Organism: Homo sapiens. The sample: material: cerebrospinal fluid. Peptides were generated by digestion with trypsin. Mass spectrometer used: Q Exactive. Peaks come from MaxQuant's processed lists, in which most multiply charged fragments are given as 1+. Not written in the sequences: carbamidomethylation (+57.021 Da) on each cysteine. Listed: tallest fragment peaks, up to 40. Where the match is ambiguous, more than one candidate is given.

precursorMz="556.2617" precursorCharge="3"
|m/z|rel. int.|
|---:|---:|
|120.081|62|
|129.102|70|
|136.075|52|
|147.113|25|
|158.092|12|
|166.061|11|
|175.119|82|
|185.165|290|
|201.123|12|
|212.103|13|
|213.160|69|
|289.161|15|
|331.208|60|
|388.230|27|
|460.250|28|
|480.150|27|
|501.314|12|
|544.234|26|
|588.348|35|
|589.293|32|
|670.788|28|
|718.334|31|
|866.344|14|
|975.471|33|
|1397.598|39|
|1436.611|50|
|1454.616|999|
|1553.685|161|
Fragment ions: y1-NH3 = 158.092, y1 = 175.119, a2 = 185.165, internal GGP = 212.103, b2 = 213.160, y3 = 331.208, y4 = 460.250, y5 = 589.293, y12++ = 670.788, y6 = 718.334, y9 = 975.471, y13 = 1397.598, y14-H2O = 1436.611, y14 = 1454.616, y15 = 1553.685
Call: LVGGPMDASVEEEGVR with a sodium ion in place of a proton (+21.982 Da) (unlocalised) 0.90
Species: Homo sapiens